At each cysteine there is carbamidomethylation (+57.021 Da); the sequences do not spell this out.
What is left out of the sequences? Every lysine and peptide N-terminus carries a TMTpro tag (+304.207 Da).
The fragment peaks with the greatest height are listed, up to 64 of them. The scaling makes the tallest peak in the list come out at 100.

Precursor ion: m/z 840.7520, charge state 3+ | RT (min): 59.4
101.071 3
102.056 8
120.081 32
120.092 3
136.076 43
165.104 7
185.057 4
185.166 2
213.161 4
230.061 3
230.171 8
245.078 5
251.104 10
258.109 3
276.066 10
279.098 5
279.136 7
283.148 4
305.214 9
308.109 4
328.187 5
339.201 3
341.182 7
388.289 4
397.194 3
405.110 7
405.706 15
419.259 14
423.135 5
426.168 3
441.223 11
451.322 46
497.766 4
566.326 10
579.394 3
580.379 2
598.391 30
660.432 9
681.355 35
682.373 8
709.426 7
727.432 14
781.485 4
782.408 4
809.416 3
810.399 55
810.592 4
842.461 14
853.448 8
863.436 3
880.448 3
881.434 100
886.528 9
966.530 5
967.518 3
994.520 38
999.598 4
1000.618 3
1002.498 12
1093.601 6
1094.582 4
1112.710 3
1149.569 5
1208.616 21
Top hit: NFDEALVDYFCDEFK
P(correct): 99%
Chemical formula: C103[13C]14H168N20[15N]4O35S
Monoisotopic mass: 2519.2176 Da
Error: +6.6 ppm
Bonds covered: 13 of 14
Peaks accounted for: 102.056 is imm E, 120.081 is imm F, 136.076 is imm Y, 185.166 is internal-LV-CO, 213.161 is internal-LV, 245.078 is internal-DE, 251.104 is internal-DY-CO, 276.066 is internal-CD, 279.098 is internal-DY, 305.214 is intact tag, 308.109 is internal-FC, 328.187 is internal-LVD, 405.110 is internal-CDE, 419.259 is b1, 423.135 is internal-FCD, 426.168 is internal-DYF, 451.322 is y1, 566.326 is b2, 580.379 is y2-H2O, 598.391 is y2, 681.355 is b3, 709.426 is y3-H2O, 727.432 is y3, 782.408 is a4, 810.399 is b4, 842.461 is y4, 881.434 is b5, 966.530 is a6, 994.520 is b6, 1002.498 is y5, 1149.569 is y6, 1208.616 is b8

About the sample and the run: The sample comes from Mus musculus. Recorded for this sample: material: medial prefrontal cortex. Enzyme: trypsin. The peptides were measured on Orbitrap Fusion Lumos.